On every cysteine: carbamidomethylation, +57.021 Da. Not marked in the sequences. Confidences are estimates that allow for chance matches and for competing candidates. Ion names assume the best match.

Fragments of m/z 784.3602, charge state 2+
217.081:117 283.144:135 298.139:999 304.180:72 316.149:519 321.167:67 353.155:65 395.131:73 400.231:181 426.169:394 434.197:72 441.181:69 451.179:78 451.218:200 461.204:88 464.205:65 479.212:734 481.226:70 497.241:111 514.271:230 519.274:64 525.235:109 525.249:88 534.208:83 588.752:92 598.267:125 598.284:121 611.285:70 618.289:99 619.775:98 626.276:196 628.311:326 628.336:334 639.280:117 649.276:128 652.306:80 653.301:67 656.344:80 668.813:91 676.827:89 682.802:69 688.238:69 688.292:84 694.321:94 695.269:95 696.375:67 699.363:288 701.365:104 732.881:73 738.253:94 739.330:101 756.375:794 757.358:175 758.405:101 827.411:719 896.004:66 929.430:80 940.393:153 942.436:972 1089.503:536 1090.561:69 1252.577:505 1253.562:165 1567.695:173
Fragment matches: 298.139 = b3-H2O | 942.436 = y9 | 756.375 = y7 | 479.212 = b4 | 827.411 = y8 | 1089.503 = y10 | 316.149 = b3 | 1252.577 = y11 | 628.311 = y5 | 699.363 = y6 | 514.271 = y4 | 451.218 = a4 | 626.276 = b5 | 400.231 = y3 | 940.393 = b9 | 598.284 = a5 | 217.081 = b2 | 497.241 = y4-NH3 | 525.235 = int(VYFD) | 461.204 = b4-H2O | 611.285 = y5-NH3
ID: DTVYFDAGANNPQR
Confidence: secure
PTMs: none
Chemical formula: C67H98N20O24
Mass error: -0.3 ppm
Matched intensity: 64%
From protein: TonB-dependent receptor (CCNA_02048, A0A0H3C9P0)
Protein positions: 286-299

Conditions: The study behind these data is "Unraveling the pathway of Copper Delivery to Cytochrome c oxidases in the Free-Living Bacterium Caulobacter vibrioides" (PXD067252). The sample material stems from Caulobacter vibrioides NA1000. Sample conditions: strain: NA1000; material: whole cells. Cleavage enzyme: trypsin. Instrument for these spectra: timsTOF Pro.